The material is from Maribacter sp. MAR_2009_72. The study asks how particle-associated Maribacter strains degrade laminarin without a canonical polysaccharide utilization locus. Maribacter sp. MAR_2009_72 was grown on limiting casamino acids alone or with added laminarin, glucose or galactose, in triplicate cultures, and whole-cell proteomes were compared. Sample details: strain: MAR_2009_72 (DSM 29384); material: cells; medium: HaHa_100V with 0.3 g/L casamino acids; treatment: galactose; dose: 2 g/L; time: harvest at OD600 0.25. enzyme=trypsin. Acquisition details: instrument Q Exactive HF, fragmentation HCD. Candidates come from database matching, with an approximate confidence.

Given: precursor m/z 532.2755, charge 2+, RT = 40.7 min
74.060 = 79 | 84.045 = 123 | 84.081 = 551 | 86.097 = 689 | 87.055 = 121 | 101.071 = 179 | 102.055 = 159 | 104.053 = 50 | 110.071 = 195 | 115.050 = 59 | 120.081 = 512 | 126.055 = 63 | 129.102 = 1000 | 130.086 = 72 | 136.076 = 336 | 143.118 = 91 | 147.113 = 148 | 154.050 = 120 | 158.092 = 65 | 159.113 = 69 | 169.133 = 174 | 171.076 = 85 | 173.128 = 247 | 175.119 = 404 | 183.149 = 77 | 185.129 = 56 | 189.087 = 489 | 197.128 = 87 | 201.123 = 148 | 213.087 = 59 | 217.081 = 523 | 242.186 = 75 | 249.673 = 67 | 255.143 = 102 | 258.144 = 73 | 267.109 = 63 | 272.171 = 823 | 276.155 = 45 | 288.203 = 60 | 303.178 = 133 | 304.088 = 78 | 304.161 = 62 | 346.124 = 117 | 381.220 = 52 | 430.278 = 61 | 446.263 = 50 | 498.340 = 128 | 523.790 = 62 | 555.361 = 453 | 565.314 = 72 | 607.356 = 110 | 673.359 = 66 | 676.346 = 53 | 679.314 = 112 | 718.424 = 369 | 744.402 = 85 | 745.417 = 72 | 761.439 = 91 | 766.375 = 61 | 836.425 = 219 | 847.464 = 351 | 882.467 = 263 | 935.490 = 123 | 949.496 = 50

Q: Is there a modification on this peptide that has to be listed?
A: No reportable modification.

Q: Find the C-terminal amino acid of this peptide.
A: R (arginine).

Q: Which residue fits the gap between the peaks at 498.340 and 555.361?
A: Subtraction gives 57.021, which matches the residue mass of glycine (G) (57.021).

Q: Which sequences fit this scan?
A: SEEYGPLIR, 0.99

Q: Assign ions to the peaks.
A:
84.045  E-H2O immonium
86.097  L/I immonium
102.055  E immonium
136.076  Y immonium
158.092  y1-NH3+
175.119  y1+
189.087  a2+
217.081  b2+
249.673  y4++
288.203  y2+
346.124  b3+
498.340  y4+
555.361  y5+
718.424  y6+
847.464  y7+

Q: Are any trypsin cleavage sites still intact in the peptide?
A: Missed cleavages: none.

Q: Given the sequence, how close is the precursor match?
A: Theoretical m/z 532.2746; mass error +1.8 ppm.

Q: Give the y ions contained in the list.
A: y1, y2, y4, y5, y6 and y7.

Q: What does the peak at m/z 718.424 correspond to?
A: m/z: 718.424 | Ion: y6+ | Description: the last 6 residues (YGPLIR), charge 1+